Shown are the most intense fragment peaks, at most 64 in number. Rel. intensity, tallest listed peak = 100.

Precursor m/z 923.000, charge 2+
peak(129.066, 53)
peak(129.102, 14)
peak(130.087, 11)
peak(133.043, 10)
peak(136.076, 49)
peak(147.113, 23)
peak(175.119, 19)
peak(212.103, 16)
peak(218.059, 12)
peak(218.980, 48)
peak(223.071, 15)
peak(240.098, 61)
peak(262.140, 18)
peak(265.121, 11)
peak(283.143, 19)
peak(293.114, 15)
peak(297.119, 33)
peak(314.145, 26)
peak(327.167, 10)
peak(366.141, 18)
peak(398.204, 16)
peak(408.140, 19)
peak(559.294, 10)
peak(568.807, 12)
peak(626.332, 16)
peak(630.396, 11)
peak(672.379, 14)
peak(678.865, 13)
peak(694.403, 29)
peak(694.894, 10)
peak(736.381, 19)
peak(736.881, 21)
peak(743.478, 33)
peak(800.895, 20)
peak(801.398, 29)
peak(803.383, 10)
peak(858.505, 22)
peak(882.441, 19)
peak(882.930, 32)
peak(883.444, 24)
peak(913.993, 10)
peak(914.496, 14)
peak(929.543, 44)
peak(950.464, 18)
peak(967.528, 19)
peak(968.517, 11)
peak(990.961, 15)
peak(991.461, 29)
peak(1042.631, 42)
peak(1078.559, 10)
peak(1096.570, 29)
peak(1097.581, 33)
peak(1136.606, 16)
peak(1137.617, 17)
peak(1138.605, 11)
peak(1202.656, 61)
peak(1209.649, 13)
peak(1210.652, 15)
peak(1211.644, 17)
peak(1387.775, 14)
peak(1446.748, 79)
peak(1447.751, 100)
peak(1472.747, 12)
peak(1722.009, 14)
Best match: ETLNK(cam)C(cam)IADLSALALR (confidence 0.90)
Mods: carbamidomethylation on K5 and carbamidomethylation on C6 | Elemental formula: C78H137N23O26S | Calculated monoisotopic mass: 1843.9826 Da | Intensity explained: 19% | Bonds covered: 8 of 15 | Species: Drosophila melanogaster | Stretches of unproven order: E1-N4, S11-L15
Assignments: 175.12 y1 | 630.40 y6 | 743.48 y7 | 858.51 y8 | 929.54 y9 | 1042.63 y10 | 1202.66 y11 | 1387.78 y12 | 913.99 parent-H2O 2+ | 133.04 imm. C(cam) | 914.50 parent-H2O 2+ 13C

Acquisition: The sample derives from Drosophila melanogaster. Conditions of this sample: material: flight muscle. The proteins underwent trypsin digestion. Setup: Q Exactive HF, HCD.